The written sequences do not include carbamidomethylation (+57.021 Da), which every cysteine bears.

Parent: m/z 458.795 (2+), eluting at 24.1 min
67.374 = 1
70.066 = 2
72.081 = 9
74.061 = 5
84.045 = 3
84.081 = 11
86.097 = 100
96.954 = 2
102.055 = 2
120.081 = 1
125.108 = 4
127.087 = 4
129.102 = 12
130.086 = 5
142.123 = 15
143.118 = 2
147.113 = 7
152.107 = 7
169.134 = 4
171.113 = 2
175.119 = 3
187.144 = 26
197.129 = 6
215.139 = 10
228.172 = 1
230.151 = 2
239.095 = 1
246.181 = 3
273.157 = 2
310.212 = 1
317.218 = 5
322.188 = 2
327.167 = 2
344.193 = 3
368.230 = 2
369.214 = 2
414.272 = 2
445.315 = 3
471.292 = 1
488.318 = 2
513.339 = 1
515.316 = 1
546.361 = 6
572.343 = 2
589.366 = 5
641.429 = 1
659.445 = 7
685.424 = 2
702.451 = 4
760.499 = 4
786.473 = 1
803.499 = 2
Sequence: LTLTK[Carbamyl]AVK, 90%
Molecular formula: C41H77N11O12
Monoisotopic mass: 915.5753 Da
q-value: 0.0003
Peak annotations: 86.097 is imm. L/I, 187.144 is a2+, 129.102 is y1-H2O+, 84.081 is imm. K-NH3, 215.139 is b2+, 72.081 is imm. V, 147.113 is y1+, 197.129 is b2-H2O+, 317.218 is y3+, 130.086 is y1-NH3+, 74.061 is imm. T, 589.366 is y5+, 702.451 is y6+, 246.181 is y2+, 344.193 is int(TK[Carbamyl]A), 572.343 is y5-NH3+, 488.318 is y4+, 171.113 is int(AV), 803.499 is y7+, 685.424 is y6-NH3+, 273.157 is int(TK[Carbamyl]), 143.118 is int(AV-CO), 786.473 is y7-NH3+, 471.292 is y4-NH3+, 310.212 is b3-H2O+, 228.172 is y2-H2O+

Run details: The proteins had been digested by trypsin. Fragmentation by HCD.